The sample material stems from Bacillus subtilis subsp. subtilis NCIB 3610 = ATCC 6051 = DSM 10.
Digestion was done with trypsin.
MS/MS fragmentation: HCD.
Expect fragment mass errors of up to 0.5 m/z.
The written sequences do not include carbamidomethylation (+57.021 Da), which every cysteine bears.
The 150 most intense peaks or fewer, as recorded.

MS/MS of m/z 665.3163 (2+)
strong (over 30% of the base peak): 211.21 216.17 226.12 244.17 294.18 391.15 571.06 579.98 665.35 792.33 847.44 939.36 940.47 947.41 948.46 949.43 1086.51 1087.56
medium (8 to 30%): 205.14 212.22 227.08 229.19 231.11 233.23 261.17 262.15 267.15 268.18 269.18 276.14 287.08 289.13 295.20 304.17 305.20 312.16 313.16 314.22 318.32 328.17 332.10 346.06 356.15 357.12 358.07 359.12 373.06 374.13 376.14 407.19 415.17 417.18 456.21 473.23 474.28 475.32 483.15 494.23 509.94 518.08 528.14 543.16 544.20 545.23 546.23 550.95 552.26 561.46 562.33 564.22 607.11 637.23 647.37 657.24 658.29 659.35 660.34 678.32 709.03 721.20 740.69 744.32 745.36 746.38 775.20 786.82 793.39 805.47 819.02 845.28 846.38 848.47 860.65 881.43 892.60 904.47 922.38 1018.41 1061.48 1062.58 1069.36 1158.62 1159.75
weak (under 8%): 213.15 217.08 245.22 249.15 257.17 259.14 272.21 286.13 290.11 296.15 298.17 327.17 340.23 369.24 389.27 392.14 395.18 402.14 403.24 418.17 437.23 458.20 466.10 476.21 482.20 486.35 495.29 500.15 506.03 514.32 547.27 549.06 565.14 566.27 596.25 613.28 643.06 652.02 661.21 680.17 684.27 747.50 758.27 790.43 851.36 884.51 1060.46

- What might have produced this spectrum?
  NEFFNNFIER (0.99)

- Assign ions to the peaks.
  216.17 a2; 226.12 b2-H2O; 244.17 b2; 286.13 y2-H2O; 287.08 y2-NH3; 304.17 y2; 373.06 b3-H2O; 374.13 b3-NH3; 391.15 b3; 392.14 b3 isotope; 417.18 y3; 418.17 y3 isotope; 564.22 y4; 565.14 y4 isotope; 678.32 y5; 792.33 y6; 793.39 y6 isotope; 922.38 y7-NH3; 939.36 y7; 940.47 y7 isotope; 1086.51 y8; 1087.56 y8 isotope

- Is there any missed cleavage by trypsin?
  None were missed.

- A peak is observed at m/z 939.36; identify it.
  The m/z 939.36 peak is y7, meaning the last 7 residues (FNNFIER), charge 1+.